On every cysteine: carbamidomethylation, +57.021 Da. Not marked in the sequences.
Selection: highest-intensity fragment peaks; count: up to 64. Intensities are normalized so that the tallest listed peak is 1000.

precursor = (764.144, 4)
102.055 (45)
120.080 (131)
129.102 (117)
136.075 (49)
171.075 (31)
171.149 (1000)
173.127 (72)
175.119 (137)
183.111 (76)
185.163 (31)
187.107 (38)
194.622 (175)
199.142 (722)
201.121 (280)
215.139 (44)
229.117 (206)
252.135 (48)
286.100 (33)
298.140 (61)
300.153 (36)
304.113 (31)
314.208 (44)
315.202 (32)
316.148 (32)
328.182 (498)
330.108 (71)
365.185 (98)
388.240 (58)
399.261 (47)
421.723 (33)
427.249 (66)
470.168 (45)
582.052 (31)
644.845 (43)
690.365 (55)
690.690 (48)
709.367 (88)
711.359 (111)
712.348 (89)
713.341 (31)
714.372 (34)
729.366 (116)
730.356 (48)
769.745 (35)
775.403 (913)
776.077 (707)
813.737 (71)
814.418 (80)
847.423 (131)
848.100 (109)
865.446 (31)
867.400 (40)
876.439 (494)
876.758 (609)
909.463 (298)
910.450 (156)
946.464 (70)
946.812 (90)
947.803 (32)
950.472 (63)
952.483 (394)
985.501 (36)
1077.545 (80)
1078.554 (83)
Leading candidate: VVEVSTDPSAPSRPVDELFSVIPEDGRR - confident, 99%
Mods: none
Formula: C132H213N37O46
Calculated mass: 3052.5465 Da
Intensity explained: 69%
Cleavages seen: 14 of 27
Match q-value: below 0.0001
Peak labels:
- 171.149: a2
- 775.403: y21³⁺
- 199.142: b2
- 328.182: b3
- 876.439: y24³⁺
- 952.483: y26³⁺
- 909.463: y25³⁺
- 201.121: internal VE-CO
- 229.117: internal VE
- 194.622: y3²⁺
- 175.119: y1
- 847.423: y23³⁺
- 120.080: imm. F
- 729.366: y6
- 711.359: y6-H2O
- 365.185: y6²⁺
- 712.348: b7-H2O
- 709.367: y12²⁺
- 813.737: y22³⁺
- 427.249: b4
- 298.140: internal EVS-H2O
- 388.240: y3
- 690.365: y18³⁺
- 252.135: y4²⁺
- 730.356: b7
- 102.055: imm. E
- 644.845: y11²⁺
- 187.107: internal VS
- 985.501: b10
- 421.723: y7²⁺
- 286.100: internal STD-H2O
- 316.148: internal EVS
- 304.113: internal STD

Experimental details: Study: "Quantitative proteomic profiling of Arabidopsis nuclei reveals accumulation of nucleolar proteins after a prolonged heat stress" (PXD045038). Sample origin: Arabidopsis thaliana. Experimental condition: strain: Col-0; material: seedling nuclei; time: 15-day-old seedlings; medium: MS medium with 1% sucrose; extract: nuclear protein extract. The protease used was trypsin. Instrument for these spectra: Q Exactive Plus.